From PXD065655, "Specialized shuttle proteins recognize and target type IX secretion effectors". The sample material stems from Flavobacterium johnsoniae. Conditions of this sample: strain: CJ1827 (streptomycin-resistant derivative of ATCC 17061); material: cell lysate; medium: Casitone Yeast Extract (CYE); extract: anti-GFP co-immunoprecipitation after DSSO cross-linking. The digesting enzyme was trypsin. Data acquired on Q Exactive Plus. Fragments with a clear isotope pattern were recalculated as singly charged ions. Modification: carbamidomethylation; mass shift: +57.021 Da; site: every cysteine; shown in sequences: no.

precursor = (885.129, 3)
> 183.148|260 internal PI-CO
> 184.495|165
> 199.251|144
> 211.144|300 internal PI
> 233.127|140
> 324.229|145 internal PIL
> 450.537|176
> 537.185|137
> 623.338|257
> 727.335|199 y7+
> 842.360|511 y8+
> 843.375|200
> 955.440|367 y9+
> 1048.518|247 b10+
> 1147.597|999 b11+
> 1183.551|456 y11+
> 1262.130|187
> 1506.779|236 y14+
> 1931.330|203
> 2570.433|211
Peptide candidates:
1) SKGEELFTGVVPILVELDGDVN[Deamidated]GHK (confidence 75%)
Measured neutral mass: 2652.365 Da